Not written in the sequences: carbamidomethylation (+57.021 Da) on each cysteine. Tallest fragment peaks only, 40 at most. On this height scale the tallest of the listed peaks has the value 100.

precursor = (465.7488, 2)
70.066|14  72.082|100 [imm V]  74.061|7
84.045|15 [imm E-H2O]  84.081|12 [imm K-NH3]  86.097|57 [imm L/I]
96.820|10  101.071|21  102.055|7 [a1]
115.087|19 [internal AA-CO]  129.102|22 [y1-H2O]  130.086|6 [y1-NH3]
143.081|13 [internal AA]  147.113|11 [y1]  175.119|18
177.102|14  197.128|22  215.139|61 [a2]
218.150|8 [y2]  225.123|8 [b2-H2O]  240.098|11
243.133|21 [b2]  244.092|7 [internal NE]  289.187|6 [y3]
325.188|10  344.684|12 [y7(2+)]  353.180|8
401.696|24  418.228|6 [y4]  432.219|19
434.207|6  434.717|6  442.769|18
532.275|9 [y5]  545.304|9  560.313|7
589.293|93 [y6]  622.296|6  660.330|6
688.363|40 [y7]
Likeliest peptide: ELVGNEAAK
Reliability: 99%
Chemical formula: C39H67N11O15
Monoisotopic mass: 929.4818 Da
Precursor mass error: +1.3 ppm
Bonds covered: 7 of 8
Order not fixed by the main ion series: E1-L2

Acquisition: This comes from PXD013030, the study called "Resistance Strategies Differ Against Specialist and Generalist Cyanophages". Digestion enzyme: trypsin. Precursors were fragmented using HCD; instrument: Q Exactive.